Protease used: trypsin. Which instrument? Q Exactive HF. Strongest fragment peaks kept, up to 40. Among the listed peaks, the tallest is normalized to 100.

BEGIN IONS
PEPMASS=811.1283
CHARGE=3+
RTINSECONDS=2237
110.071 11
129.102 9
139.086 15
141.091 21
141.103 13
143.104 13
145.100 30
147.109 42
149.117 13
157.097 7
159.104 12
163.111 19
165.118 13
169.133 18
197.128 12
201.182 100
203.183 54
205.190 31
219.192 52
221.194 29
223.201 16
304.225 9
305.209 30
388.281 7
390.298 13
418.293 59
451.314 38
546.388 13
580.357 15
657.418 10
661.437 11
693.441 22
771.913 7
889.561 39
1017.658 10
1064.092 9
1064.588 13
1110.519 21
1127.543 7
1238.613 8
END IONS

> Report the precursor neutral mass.
Subtract 1.00728 from the m/z and multiply the result by 3: 2430.363 Da.

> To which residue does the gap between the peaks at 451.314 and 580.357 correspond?
The peaks are 129.043 apart, matching glutamate (E) with residue mass 129.043.

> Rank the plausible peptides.
1) LK[iTRAQ8plex]EC[Carbamidomethyl]C[Carbamidomethyl]DK[iTRAQ8plex]PVLEK[iTRAQ8plex] | confident

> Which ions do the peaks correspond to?
451.314 [y(1)] | 580.357 [y(2)] | 693.441 [y(3)] | 889.561 [y(5)] | 661.437 [y(6)^2+] | 546.388 [b(2)] | 1110.519 [b(6)] | 771.913 [b(7)^2+] | 657.418 [b(3)-18] | 305.209 [tag ion]

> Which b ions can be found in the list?
b2, b6 and b7.